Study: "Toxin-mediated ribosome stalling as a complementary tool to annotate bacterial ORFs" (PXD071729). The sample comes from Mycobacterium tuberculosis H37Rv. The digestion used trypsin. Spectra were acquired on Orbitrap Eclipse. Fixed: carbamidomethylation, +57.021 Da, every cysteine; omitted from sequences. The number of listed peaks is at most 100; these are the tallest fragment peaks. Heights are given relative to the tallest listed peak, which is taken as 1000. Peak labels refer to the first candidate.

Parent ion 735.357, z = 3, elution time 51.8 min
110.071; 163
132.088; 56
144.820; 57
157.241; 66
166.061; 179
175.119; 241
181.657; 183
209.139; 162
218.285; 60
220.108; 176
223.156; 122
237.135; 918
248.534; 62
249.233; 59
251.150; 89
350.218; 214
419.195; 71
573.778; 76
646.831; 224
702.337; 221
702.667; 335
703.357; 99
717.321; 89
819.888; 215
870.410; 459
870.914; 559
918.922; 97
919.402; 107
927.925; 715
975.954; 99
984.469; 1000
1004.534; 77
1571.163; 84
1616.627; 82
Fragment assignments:
* 110.07 = H immonium
* 175.12 = y1
* 209.14 = a2
* 223.16 = internal-HI-28
* 237.14 = b2
* 251.15 = internal-HI
* 350.22 = b3
* 646.83 = y11^2+
* 702.34 = y19^3+
* 702.67 = y19^3+ isotope
* 819.89 = y15^2+
* 870.41 = y16^2+
* 870.91 = y16^2+ isotope
* 918.92 = y17-18^2+
* 927.93 = y17^2+
* 975.95 = y18-17^2+
* 984.47 = y18^2+
Assignment: VHIDTSGSDNSAACRPYVVR, probability 0.90
Mods: only the fixed ones; Backbone bonds with an ion: 7 of 19; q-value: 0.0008; Organism: Mycobacterium tuberculosis; Neutral mass: 2203.049 Da